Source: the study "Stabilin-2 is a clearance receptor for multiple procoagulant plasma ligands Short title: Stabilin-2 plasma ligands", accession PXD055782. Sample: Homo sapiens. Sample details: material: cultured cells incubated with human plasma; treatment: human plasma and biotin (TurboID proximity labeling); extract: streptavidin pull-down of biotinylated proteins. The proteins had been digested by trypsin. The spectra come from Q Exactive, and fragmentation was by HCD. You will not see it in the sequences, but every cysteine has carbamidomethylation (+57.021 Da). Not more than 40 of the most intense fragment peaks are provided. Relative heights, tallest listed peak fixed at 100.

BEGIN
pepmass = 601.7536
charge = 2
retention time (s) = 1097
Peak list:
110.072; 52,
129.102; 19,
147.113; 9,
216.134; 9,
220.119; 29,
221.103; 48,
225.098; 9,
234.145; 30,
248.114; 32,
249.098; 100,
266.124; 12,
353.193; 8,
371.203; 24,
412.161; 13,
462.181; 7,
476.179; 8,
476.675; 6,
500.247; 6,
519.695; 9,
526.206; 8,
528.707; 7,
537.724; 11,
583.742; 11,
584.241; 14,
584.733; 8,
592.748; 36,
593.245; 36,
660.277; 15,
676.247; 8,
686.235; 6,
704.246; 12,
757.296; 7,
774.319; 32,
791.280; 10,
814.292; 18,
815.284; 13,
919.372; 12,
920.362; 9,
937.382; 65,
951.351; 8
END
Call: QHYNCEHSK
Confidence in the match: 99%
PTMs: only the fixed ones
Theoretical neutral mass: 1201.4935 Da
Precursor mass error: -0.7 ppm
Protein: Serpin H1 (SERPINH1, P50454)
Protein positions: 152-160
Residues the ladder does not order: none
Assigned peaks: 249.10: b2-NH3, 937.38: y7, 110.07: Imm-H, 593.25: precursor-NH3++, 592.75: precursor-H2O++, 774.32: y6, 248.11: b2-H2O, 234.15: y2, 371.20: y3, 129.10: y1-H2O, 814.29: b6-H2O, 660.28: y5, 412.16: b3-NH3, 815.28: b6-NH3, 266.12: b2, 919.37: y7-H2O, 537.72: y8++, 147.11: y1, 225.10: int(HS), 216.13: y2-H2O, 519.70: b8-H2O++, 920.36: y7-NH3, 476.18: b7-H2O++, 526.21: b4-NH3, 353.19: y3-H2O, 951.35: b7-H2O, 757.30: y6-NH3, 686.24: b5-NH3, 500.25: y4, 476.68: b7-NH3++